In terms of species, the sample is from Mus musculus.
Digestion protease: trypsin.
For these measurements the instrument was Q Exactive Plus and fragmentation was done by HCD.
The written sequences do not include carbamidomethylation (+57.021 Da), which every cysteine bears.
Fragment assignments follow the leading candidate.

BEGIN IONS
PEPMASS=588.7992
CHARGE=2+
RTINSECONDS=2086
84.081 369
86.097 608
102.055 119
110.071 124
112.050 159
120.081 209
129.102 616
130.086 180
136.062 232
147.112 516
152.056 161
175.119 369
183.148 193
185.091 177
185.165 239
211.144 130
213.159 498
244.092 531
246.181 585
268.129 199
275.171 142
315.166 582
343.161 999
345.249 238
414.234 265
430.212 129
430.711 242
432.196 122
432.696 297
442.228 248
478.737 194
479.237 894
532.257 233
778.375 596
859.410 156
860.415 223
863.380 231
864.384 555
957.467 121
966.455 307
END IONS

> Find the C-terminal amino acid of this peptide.
K (lysine).

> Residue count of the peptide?
Number of residues: 11.

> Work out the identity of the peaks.
y1 +K 147.112
y7 778.375
y9 +ST 966.455
y10^2 +P 532.257
b2 +LP 211.144
y1-H2O 129.102
y1-NH3 130.086
a2 183.148
imm. K-NH3 84.081
imm. L/I 86.097

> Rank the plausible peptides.
LPSTPTTTACK
Probability correct: 99%
Also possible: none

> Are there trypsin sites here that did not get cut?
Zero.

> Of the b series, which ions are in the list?
b2.

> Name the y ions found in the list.
y1, y7, y9 and y10.